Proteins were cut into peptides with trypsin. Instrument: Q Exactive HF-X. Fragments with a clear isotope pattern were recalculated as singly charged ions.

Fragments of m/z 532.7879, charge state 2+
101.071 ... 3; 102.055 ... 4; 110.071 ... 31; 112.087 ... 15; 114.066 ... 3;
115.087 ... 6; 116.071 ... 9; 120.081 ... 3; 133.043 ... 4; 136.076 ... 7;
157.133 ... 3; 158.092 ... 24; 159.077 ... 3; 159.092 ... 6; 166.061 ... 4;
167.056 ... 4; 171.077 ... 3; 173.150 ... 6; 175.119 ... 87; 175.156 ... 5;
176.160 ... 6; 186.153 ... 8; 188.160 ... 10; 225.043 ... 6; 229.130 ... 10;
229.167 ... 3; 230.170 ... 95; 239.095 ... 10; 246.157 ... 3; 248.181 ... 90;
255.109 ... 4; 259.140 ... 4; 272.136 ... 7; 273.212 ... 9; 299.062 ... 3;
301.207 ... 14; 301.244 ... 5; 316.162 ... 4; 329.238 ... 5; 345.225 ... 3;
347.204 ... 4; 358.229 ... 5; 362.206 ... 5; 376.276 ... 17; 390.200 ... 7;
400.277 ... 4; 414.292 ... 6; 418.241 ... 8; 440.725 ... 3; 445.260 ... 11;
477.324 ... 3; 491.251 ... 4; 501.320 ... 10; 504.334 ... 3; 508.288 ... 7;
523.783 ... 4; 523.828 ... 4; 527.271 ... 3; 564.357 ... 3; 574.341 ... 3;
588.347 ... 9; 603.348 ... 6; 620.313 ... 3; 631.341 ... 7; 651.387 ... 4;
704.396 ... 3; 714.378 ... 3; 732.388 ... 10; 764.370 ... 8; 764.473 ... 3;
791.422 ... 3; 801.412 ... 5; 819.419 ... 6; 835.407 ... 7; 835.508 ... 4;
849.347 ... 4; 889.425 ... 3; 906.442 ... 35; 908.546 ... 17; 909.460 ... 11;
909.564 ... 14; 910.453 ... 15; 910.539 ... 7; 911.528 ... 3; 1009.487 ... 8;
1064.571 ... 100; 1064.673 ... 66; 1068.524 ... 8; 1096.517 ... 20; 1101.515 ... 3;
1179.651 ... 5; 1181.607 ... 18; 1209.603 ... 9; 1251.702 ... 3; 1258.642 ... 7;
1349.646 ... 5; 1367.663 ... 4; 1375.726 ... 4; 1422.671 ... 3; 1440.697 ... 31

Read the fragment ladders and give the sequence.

The precursor has m/z 532.7879 and charge 2+, which gives a neutral mass of 1063.561 Da.

Starting from water plus a proton (19.018), the y series reads from the C-terminus:
y1 175.119: +156.101 = R
y2 246.157: +71.038 = A
y? 620.313: +374.156 = an open gap
y? 764.370: +144.057 = possibly G + S (order not shown)
MH+ minus the last y ion: 300.20 = A with the terminal +229.16

b-ion ladder, read starting at the N-terminus, from a single proton (1.007):
b1 301.207: +300.200 = A with the terminal +229.16
b2 358.229: +57.022 = G
b3 445.260: +87.031 = S
b4 631.341: +186.081 = W
b5 732.388: +101.047 = T
b6 819.419: +87.031 = S
From the final b ion to the full peptide (MH+, water subtracted): 227.14 = possibly A + R, or L/I + N, or Q + V (order not shown)

matched_peptide = [+229.1629]-AGSWTSAR; calculated_mass = 1063.561 Da.

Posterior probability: 99%
Fragment matches: {"1064.571": "parent", "230.170": "cleaved tag", "175.119": "y1", "158.092": "y1-NH3", "112.087": "Imm-R-NH3", "301.207": "b1", "445.260": "b3", "732.388": "b5", "229.130": "y2-NH3", "273.212": "a1", "764.370": "y7", "631.341": "b4", "159.092": "Imm-W", "819.419": "b6", "603.348": "a4", "801.412": "b6-H2O", "358.229": "b2", "523.783": "parent-H2O²⁺", "316.162": "y3-NH3", "246.157": "y2", "791.422": "a6", "714.378": "b5-H2O", "620.313": "y5", "704.396": "a5"}